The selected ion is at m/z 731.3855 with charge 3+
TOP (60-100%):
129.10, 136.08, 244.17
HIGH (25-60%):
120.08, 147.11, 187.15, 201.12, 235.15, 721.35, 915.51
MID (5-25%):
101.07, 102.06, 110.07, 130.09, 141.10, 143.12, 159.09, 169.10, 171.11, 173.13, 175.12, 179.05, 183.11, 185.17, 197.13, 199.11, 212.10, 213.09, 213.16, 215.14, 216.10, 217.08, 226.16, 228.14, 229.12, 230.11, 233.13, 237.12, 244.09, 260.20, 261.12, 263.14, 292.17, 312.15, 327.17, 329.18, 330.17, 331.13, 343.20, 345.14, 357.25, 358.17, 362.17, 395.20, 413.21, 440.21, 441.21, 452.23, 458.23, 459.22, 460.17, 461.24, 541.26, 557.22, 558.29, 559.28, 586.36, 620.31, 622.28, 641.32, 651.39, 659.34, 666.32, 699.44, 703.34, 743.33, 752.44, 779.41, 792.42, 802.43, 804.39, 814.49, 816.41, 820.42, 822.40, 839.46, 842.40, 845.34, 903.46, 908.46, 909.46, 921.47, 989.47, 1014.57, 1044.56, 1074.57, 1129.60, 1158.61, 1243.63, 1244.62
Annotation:
147.11 → y(1)
244.17 → y(2)
357.25 → y(3)
586.36 → y(5)
699.44 → y(6)
915.51 → y(8)
1044.56 → y(9)
1158.61 → y(10)
263.14 → b(2)
620.31 → b(6)
721.35 → b(7)
820.42 → b(8)
921.47 → b(9)
461.24 → b(9)^2
129.10 → y(1)-H2O
130.09 → y(1)-NH3
226.16 → y(2)-H2O
703.34 → b(7)-H2O
903.46 → b(9)-H2O
452.23 → b(9)-H2O^2
909.46 → b(17)-H2O^2
235.15 → a(2)
792.42 → a(8)
329.18 → int(TLN)
330.17 → int(TDL)
331.13 → int(GGDT)
343.20 → int(LTQ)
345.14 → int(NET)
358.17 → int(KGGD)
458.23 → int(TLNE)
460.17 → int(NETD)
101.07 → imm Q
102.06 → imm E
136.08 → imm Y
Putative peptide: VYKGGDTVTLNETDLTQIPK
Estimated confidence: secure, 99%
Mods: none
Elemental formula: C96H158N24O34
Precursor error: -1.2 ppm
Intensity explained: 50%
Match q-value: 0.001

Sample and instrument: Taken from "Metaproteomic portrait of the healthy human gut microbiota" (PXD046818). Re-analysis of ten public label-free fecal metaproteomics datasets from healthy adults across several countries, aiming to define core and variable gut microbial functions and taxon contributions to metabolic pathways. Results are rank-based or averaged across datasets because preparation and analytical methods differ. The sample: organism: human gut metagenome; material: feces; clinical group: healthy. Cleavage enzyme: trypsin. Setup: orbitrap, HCD.